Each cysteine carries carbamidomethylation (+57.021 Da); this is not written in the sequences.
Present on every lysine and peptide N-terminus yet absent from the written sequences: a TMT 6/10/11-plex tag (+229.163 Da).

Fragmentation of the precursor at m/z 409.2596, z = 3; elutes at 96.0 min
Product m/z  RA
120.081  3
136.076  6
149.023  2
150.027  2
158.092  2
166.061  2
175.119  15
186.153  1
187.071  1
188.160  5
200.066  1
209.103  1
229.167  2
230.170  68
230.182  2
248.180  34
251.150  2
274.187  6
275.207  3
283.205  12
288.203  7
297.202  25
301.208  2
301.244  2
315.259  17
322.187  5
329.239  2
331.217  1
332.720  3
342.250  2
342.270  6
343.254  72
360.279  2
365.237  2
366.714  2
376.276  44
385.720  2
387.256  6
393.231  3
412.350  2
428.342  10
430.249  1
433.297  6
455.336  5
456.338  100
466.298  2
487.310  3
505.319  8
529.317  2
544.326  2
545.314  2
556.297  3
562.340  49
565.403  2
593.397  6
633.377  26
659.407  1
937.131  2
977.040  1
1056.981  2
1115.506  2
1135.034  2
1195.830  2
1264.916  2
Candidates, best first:
  IIHAGEK [high]
Molecular formula: C50[13C]8H98N12[15N]2O14; Calculated mass: 1224.7596 Da; Error: -2.1 ppm; Bonds covered: 6 of 6; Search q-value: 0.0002; Neutral mass: 1224.757 Da; Order taken from the database: none
Ions assigned: 187.071 int GE | 209.103 int HA | 230.170 whole tag | 251.150 int IH | 297.202 b3²⁺ | 315.259 a1 | 322.187 int IHA | 332.720 b4²⁺ | 343.254 b1 | 376.276 y1 | 385.720 y5²⁺ | 428.342 a2 | 456.338 b2 | 487.310 y2-H2O | 505.319 y2 | 544.326 y3-H2O | 545.314 y3-NH3 | 562.340 y3 | 565.403 a3 | 593.397 b3 | 633.377 y4

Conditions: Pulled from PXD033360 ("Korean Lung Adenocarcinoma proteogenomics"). Sample source (organism): Homo sapiens. The sample: material: lung tissue; clinical group: never-smoker lung adenocarcinoma without EGFR or ALK alteration; extract: tryptic peptides, high-pH reversed-phase fraction, global proteome; fraction: 10. The digestion used trypsin. These are HCD spectra acquired on Q Exactive.